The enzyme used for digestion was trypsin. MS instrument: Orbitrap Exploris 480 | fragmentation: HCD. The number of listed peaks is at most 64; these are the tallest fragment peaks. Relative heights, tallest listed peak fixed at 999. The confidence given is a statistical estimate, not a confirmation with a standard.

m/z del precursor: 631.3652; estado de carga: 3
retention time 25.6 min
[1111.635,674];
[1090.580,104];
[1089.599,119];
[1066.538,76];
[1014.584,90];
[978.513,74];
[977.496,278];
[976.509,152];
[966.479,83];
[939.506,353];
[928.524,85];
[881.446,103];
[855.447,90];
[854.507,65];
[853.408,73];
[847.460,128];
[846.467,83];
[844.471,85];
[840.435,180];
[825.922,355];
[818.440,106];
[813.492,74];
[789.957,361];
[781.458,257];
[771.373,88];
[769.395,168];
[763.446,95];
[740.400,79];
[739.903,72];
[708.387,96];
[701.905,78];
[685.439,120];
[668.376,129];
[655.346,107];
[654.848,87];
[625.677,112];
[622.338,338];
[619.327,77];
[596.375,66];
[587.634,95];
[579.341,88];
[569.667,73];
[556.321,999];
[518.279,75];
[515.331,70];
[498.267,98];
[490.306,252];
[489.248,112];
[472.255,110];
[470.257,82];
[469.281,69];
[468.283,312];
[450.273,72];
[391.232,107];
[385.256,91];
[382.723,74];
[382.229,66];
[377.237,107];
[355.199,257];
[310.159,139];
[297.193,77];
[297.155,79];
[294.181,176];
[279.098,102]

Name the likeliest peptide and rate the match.
NAKPEKIPGLK(bio)PVFK, probability 90%

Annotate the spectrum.
y8²⁺ at 556.321, y8 at 1111.635, y12²⁺ at 789.957, internal PGLK(bio) at 622.338, internal PEKI at 468.283, internal KPE at 355.199, b7 at 781.458, y4 at 490.306, y2 at 294.181, b6 at 668.376, b7²⁺ at 391.232, b7-H2O at 763.446, y7 at 1014.584, y5 at 844.471, b3-NH3 at 297.155, b11²⁺ at 701.905, internal AKP at 297.193, b7-NH3²⁺ at 382.723, b7-H2O²⁺ at 382.229

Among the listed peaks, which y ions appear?
y2, y4, y5, y7, y8 and y12.